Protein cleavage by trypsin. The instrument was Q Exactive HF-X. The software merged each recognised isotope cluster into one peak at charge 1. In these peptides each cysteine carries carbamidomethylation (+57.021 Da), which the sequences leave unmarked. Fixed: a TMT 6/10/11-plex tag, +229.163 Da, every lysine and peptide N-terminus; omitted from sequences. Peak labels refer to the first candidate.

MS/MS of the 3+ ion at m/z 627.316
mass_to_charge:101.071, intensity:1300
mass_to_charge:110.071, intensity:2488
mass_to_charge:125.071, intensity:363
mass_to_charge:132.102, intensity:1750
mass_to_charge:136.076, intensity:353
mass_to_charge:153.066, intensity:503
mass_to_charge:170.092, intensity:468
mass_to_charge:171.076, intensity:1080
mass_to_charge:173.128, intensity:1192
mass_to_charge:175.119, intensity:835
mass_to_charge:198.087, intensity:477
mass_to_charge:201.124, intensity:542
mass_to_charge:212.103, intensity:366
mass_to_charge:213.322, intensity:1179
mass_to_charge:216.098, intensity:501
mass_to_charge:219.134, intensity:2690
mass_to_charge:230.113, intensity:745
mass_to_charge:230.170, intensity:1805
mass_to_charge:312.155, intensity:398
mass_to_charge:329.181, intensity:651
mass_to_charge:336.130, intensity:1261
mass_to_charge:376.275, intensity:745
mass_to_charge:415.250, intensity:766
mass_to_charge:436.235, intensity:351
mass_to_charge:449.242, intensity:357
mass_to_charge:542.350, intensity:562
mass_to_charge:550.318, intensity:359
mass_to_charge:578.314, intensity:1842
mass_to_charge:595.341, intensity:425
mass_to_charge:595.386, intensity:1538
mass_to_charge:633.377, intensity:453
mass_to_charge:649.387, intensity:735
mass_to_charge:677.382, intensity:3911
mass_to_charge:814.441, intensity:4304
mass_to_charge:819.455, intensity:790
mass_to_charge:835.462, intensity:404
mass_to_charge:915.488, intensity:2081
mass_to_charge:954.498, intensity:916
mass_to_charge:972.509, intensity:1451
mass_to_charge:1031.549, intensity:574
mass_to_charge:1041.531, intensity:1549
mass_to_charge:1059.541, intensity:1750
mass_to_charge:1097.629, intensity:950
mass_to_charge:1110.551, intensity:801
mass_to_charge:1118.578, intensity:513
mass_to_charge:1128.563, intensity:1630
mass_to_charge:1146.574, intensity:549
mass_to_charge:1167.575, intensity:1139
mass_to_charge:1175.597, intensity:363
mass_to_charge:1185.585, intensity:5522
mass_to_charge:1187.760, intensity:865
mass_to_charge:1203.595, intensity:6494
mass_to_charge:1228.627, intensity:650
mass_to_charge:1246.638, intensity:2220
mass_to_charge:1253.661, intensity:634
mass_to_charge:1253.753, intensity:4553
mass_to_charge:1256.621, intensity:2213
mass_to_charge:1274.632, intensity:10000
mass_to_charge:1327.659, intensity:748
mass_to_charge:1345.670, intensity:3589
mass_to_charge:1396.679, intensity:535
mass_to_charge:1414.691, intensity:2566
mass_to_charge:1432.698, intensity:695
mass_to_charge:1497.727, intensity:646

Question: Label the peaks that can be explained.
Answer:
132.102 y1
219.134 y2
415.250 b2
578.314 b3
677.382 b4
814.441 b5
915.488 b6
972.509 b7
1059.541 b8
1146.574 b9
1203.595 b10
1274.632 b11
1345.670 b12
1432.698 b13
201.124 y2-18
329.181 y3-18
449.242 b6-18(2+)
954.498 b7-18
1041.531 b8-18
1128.563 b9-18
1185.585 b10-18
1256.621 b11-18
1327.659 b12-18
1414.691 b13-18
550.318 a3
649.387 a4
1031.549 a8
1118.578 a9
1175.597 a10
1246.638 a11
198.087 int. QS-18
212.103 int. TQ-18
216.098 int. QS
230.113 int. TQ
101.071 imm Q
110.071 imm H
136.076 imm Y
230.170 intact tag

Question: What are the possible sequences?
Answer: GQYVHTGSSGAASTQSL (confident, 99%)

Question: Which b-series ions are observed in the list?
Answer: b2, b3, b4, b5, b6, b7, b8, b9, b10, b11, b12 and b13.